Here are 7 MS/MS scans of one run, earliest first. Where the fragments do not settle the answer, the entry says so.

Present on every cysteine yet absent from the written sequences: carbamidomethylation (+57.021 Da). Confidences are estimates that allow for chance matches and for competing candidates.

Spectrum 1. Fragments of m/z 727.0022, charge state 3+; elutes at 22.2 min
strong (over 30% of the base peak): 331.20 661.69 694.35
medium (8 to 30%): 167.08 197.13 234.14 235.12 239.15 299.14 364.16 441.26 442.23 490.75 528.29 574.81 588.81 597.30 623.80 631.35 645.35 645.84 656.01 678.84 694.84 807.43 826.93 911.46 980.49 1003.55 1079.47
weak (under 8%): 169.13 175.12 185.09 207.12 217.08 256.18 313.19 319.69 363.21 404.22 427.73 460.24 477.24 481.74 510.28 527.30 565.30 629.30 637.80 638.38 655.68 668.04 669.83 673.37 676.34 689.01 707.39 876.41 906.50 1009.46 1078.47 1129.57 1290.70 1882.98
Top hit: VRANS(ph)KSEGS(ph)PVLPHEPSK, probability 0.60 / VRANSKS(ph)EGS(ph)PVLPHEPSK, probability 0.40
The site of the modification is ambiguous.
Taxon: Mus musculus
Measured neutral mass: 2177.985 Da
Ion assignments (top candidate):
694.35 → y6
331.20 → y3
235.12 → int PH
1003.55 → y9
364.16 → int PHE
807.43 → y7
442.23 → y4-H2O
597.30 → y5
234.14 → y2
167.08 → int PS-H2O
911.46 → b9-H3PO4
239.15 → b2-NH3
197.13 → int PV
441.26 → b4
1079.47 → b10-H3PO4 iso1
477.24 → int LPHE
1078.47 → b10-H3PO4
1009.46 → b9
638.38 → b6-H3PO4
427.73 → b8-H3PO4++
169.13 → int PV-CO
565.30 → y11-H3PO4++
207.12 → int PH-CO
404.22 → y7++
217.08 → int SE
510.28 → b5-H3PO4
676.34 → y6-H2O
673.37 → int PVLPHE
460.24 → y4
637.80 → b12-H3PO4++
363.21 → b7-H3PO4++
256.18 → b2
319.69 → b6-H3PO4++
313.19 → y3-H2O
185.09 → int PS
906.50 → y8

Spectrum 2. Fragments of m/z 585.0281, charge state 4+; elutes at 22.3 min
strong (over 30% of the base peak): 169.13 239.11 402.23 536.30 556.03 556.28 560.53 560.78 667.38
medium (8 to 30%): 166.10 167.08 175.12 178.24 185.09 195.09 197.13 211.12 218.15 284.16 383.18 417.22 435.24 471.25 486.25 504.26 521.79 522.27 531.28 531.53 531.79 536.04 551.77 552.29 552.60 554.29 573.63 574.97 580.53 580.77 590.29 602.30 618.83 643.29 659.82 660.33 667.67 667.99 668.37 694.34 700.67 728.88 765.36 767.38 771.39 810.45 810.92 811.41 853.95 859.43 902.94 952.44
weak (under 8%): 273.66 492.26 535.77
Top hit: HTPVSPSSKNEKLS(ph)PVS(ph)PSAK, probability 0.95
Modifications: phosphorylation on S14 and phosphorylation on S17
Formula: C94H159N27O38P2
Calculated monoisotopic mass: 2336.0815 Da
Cleavages seen: 8 of 20
Taxon: Mus musculus
Measured neutral mass: 2336.083 Da
Ion assignments:
239.11 → b2
402.23 → y4
560.53 → parent-H3PO4++++
560.78 → parent-H3PO4++++ iso1
169.13 → int PV-CO
667.38 → y7-H3PO4
580.77 → parent-NH3++++
197.13 → int PV
504.26 → b5-H2O
580.53 → parent-H2O++++
765.36 → y7
211.12 → a2
859.43 → y16-H3PO4++
284.16 → int PVS
471.25 → y5-H3PO4
902.94 → y17-H3PO4++
659.82 → y12-H3PO4++
522.27 → b5
667.99 → y18+++
218.15 → y2
383.18 → y7++
167.08 → int SP-H2O
767.38 → y14-H3PO4++
435.24 → b4
185.09 → int SP
417.22 → b4-H2O
590.29 → b16+++

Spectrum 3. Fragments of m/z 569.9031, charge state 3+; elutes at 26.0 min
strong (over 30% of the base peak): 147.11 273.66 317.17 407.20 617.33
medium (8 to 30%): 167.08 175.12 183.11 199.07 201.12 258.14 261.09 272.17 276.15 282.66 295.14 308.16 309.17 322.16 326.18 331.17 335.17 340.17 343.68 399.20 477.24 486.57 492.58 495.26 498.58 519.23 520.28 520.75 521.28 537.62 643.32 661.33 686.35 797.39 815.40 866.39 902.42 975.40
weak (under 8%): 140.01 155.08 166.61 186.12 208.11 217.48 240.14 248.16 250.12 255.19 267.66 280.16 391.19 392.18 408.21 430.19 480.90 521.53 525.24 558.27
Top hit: EVKSS(ph)PSES(ph)PLMEK, probability 0.70 / EVKS(ph)SPSES(ph)PLMEK, probability 0.20
The site of the modification is ambiguous.
Taxon: Mus musculus
Measured neutral mass: 1706.687 Da
Ion assignments (top candidate):
617.33 → y5
407.20 → y3
147.11 → y1
815.40 → y7-H3PO4
276.15 → y2
686.35 → y6-H3PO4
201.12 → a2
258.14 → y2-H2O
520.28 → y4
902.42 → y8-H3PO4
309.17 → y5++
343.68 → y6-H3PO4++

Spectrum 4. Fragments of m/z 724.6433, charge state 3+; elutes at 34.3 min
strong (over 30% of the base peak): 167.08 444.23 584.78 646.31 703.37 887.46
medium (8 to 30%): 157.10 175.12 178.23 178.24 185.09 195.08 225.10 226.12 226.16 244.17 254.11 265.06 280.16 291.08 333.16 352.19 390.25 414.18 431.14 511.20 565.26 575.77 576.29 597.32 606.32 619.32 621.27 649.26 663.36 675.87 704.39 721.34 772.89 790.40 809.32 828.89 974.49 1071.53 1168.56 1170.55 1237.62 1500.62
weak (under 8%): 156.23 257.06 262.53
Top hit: MGPSSS(ph)PIPS(ph)PSPSPTDSKR, probability 0.60 / MGPSS(ph)SPIPS(ph)PSPSPTDSKR, probability 0.20 / MGPS(ph)SSPIPS(ph)PSPSPTDSKR, probability 0.15
The site of the modification is ambiguous.
Taxon: Mus musculus
Measured neutral mass: 2170.908 Da
Ion assignments (top candidate):
887.46 → y8
703.37 → y6
444.23 → y8++
167.08 → int PS-H2O
352.19 → y6++
619.32 → y12-H3PO4++
175.12 → y1
790.40 → y7
1237.62 → y12-H3PO4
185.09 → int PS
1071.53 → y10
974.49 → y9
157.10 → int PS-CO
390.25 → y3
606.32 → y5
675.87 → y13-H3PO4++
265.06 → int S(ph)P
649.26 → int PSSS(ph)PI

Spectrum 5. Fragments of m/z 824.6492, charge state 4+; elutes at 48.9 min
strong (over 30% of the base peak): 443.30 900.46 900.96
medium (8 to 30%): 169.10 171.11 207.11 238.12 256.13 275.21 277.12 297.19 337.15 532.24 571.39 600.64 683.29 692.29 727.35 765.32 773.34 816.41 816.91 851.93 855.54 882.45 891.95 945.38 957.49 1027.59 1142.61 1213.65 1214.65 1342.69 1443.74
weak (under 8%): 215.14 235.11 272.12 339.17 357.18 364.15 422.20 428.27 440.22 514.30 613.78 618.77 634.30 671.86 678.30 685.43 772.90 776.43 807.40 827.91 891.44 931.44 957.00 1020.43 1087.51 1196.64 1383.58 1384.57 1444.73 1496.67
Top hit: TPSS(ph)PSKSPASFEIPASTTEADGDGLNKPAKK, probability 0.45 / T(ph)PSSPSKSPASFEIPASTTEADGDGLNKPAKK, probability 0.20 / TPSSPSKS(ph)PASFEIPASTTEADGDGLNKPAKK, probability 0.15 / TPS(ph)SPSKSPASFEIPASTTEADGDGLNKPAKK, probability 0.10
The site of the modification is ambiguous.
Taxon: Mus musculus
Measured neutral mass: 3294.568 Da
Ion assignments (top candidate):
900.96 → y18++ iso1
900.46 → y18++
443.30 → y4
816.91 → y16++ iso1
169.10 → int PA
855.54 → y8
1027.59 → y10
692.29 → b13++
816.41 → y16++
1214.65 → y12 iso1
1213.65 → y12
256.13 → int SPA
891.95 → y18-NH3++
1142.61 → y11
683.29 → b13-H2O++
600.64 → y18+++
1342.69 → y13
851.93 → y17++
277.12 → int FE
765.32 → b7
275.21 → y2
207.11 → int SF-CO
238.12 → int SPA-H2O
297.19 → int KPA
532.24 → int PASFE
571.39 → y5
171.11 → a2
1443.74 → y14
772.90 → y15++
685.43 → y6
618.77 → b12-H2O++
957.00 → y19++
1383.58 → b13
428.27 → y8++
1020.43 → b10
364.15 → int SFE
235.11 → int SF
671.86 → y13++
1196.64 → y12-NH3
357.18 → int PAST
1496.67 → b14

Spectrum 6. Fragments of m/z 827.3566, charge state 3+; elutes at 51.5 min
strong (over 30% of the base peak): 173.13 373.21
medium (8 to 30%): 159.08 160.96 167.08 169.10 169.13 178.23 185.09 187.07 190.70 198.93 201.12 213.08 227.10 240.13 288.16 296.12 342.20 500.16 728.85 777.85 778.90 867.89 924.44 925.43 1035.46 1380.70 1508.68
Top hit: SLSSGFS(ph)PEEAQQQDEEFEKK, probability 0.75 / SLSS(ph)GFSPEEAQQQDEEFEKK, probability 0.10
The site of the modification is ambiguous.
Taxon: Mus musculus
Measured neutral mass: 2479.048 Da
Ion assignments (top candidate):
173.13 → a2
201.12 → b2
1508.68 → y12
867.89 → y14++
924.44 → y7
1035.46 → y8-NH3
288.16 → b3

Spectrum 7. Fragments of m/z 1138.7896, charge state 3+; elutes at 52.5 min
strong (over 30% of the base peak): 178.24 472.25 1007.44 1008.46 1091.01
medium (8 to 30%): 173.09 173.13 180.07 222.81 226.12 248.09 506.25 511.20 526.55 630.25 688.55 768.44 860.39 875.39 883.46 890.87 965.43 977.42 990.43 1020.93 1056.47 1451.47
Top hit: SLDRPAKDS(ph)EGSSDSDADELAT(ph)PYSNQGLDN, probability 0.05 / SLDRPAKDSEGSSDS(ph)DADELAT(ph)PYSNQGLDN, probability 0.05 / SLDRPAKDSEGSS(ph)DSDADELAT(ph)PYSNQGLDN, probability 0.05 / SLDRPAKDSEGS(ph)SDSDADELAT(ph)PYSNQGLDN, probability 0.05
The site of the modification is ambiguous.
Measured neutral mass: 3413.347 Da
Ion assignments (top candidate):
472.25 → b4
1007.44 → y9
883.46 → b8
248.09 → y2
768.44 → b7
173.13 → a2

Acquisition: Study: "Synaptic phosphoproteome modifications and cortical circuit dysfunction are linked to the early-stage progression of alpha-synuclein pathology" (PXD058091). organism=Mus musculus. Mice were injected in the cortex or striatum with mouse alpha-synuclein preformed fibrils (PFFs) or monomeric alpha-synuclein as control to model early synucleinopathy. Phosphoproteomics of sensorimotor cortex homogenates 3 months post-injection compares PFF- versus monomer-injected animals for each injection site. Recorded for this sample: strain: C57; material: sensorimotor cortex homogenate; treatment: alpha-synuclein preformed fibrils; time: 3 months post-injection; extract: phosphopeptide enrichment (PolyMAC). Enzymatic digestion was performed using trypsin. Acquisition details: instrument Orbitrap Fusion Lumos, fragmentation HCD.